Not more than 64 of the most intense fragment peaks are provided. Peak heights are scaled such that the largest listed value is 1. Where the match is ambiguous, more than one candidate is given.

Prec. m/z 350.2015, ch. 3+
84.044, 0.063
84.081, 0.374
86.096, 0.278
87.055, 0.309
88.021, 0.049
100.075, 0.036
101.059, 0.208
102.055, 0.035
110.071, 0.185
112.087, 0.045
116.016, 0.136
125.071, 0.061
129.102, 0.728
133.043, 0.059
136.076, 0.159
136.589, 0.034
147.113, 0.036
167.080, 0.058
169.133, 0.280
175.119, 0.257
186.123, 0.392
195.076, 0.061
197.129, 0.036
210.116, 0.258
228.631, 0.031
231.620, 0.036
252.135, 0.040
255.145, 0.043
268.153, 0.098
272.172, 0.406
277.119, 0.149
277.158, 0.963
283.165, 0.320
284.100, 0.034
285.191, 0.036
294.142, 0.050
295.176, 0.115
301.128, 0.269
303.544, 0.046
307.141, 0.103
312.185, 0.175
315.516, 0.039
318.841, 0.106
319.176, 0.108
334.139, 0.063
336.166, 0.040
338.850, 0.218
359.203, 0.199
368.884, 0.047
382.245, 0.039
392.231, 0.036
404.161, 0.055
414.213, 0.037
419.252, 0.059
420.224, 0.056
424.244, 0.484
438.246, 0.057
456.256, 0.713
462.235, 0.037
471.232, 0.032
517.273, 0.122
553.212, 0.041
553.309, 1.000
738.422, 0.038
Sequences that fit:
  NPVGKPPSPR, 99%
Modified residues: none
Elemental formula: C46H77N15O13
Protein's organism: Homo sapiens
Annotation:
* 84.08 = immonium K-NH3
* 87.06 = a1
* 112.09 = immonium R-NH3
* 136.59 = y2++
* 169.13 = internal PV-CO
* 175.12 = y1
* 186.12 = internal GK
* 195.08 = b2-NH3
* 197.13 = internal PV
* 228.63 = y4++
* 255.15 = y2-NH3
* 268.15 = y5-H2O++
* 272.17 = y2
* 277.16 = y5++
* 285.19 = internal VGK
* 294.14 = b3-NH3
* 312.19 = y9+++
* 359.20 = y3
* 382.25 = internal PVGK
* 419.25 = y8++
* 438.25 = y4-H2O
* 456.26 = y4
* 553.31 = y5
* 738.42 = y7

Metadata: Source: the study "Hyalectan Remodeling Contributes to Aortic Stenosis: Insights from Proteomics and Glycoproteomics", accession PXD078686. Sample source (organism): Homo sapiens. Conditions of this sample: material: aortic valve leaflet; extract: 4 M guanidine hydrochloride extract (core matrisome), deglycosylated. Digestion protease: trypsin. Instrument: Q Exactive HF; fragmentation: HCD.